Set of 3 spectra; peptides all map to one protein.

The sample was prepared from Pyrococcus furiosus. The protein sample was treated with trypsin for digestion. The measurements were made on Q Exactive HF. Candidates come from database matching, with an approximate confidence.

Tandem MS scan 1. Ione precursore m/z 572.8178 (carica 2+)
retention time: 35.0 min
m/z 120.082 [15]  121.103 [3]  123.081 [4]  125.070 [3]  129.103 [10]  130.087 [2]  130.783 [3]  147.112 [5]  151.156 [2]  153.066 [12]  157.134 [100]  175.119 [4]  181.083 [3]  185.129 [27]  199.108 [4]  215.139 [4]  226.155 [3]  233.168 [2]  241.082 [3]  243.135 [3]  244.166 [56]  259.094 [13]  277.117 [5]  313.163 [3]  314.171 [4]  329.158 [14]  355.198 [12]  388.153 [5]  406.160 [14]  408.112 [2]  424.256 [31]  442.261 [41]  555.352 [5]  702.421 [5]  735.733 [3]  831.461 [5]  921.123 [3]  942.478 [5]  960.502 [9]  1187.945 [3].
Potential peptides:
1. AIEEFIPTPK (confident)
Ions assigned:
120.08 immonium F
129.10 y1-H2O
130.09 y1-NH3
147.11 y1
157.13 a2
185.13 b2
199.11 int. PT
215.14 int. IE-CO
226.16 y2-H2O
241.08 int. EE-H2O
243.14 int. IE
244.17 y2
259.09 int. EE
277.12 int. EF
314.17 b3
388.15 int. EEF-H2O
406.16 int. EEF
424.26 y4-H2O
442.26 y4
555.35 y5
702.42 y6
831.46 y7
942.48 y8-H2O
960.50 y8

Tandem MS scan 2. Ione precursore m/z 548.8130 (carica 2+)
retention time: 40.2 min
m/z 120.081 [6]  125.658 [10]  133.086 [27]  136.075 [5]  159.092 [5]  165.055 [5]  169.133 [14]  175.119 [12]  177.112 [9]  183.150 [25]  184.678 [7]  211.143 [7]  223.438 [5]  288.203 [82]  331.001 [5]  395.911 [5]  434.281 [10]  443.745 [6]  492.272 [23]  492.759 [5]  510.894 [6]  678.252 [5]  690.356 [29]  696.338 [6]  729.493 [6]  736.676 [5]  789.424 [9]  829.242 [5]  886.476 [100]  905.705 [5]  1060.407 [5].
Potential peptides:
1. LPPVWTDLR (confident)
Ions assigned:
159.09 immonium W
175.12 y1
183.15 a2
211.14 b2
288.20 y2
443.75 y7 2+
492.27 y8 2+
690.36 y5
696.34 int. PPVWTD
789.42 y6
886.48 y7

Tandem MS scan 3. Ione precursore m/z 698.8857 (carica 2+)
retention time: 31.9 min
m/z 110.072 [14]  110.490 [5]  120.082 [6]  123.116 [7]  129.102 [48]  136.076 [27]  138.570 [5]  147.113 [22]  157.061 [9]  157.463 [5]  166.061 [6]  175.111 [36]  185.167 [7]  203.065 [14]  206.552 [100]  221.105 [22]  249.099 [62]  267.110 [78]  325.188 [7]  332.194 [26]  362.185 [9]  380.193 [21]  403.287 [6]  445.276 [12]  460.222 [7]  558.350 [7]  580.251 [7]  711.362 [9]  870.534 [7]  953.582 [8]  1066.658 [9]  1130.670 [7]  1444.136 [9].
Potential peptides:
1. EHLM[Oxidation]ALQIIGQK (confident)
Ions assigned:
110.07 immonium H
129.10 y1-H2O
147.11 y1
249.10 b2-H2O
267.11 b2
332.19 y3
362.19 b3-H2O
380.19 b3
445.28 y4
460.22 int. M[Oxidation]ALQ
558.35 y5
580.25 b5-H2O
711.36 b6
870.53 y8
953.58 y9-CH4SO
1066.66 y10-CH4SO
1130.67 y10

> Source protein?
Translation initiation factor 2 subunit gamma (eif2g, Q8U082).

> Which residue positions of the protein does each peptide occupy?
EHLMALQIIGQK (128-139), AIEEFIPTPK (194-203), LPPVWTDLR (319-327).

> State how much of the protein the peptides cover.
8% of the sequence (31 out of 411 residues).